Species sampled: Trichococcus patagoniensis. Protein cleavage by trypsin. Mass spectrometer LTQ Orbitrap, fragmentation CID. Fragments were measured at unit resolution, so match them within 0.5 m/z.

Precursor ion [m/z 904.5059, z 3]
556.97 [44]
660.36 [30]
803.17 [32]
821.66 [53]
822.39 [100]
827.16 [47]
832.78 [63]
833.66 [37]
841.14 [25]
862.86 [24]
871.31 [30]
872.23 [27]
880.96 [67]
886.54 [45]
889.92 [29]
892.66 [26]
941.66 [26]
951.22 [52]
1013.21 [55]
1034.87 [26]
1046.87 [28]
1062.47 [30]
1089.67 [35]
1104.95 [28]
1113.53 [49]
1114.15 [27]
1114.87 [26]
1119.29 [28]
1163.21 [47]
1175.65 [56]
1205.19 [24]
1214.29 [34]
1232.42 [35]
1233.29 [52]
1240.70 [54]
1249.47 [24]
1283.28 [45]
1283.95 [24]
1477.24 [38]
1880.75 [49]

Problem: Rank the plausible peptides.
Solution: {"TIATVDHNVPTEDIFNIKDLISKK": 0.90}

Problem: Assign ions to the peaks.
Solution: 832.78 (y14 2+) | 880.96 (y15 2+) | 1062.47 (b19 2+) | 1104.95 (y19-H2O 2+ or y19-NH3 2+) | 1113.53 (y19 2+) | 1119.29 (b20 2+) | 1163.21 (y20 2+) | 1175.65 (b21 2+) | 1249.47 (y22 2+) | 1283.28 (b23 2+) | 1880.75 (b17)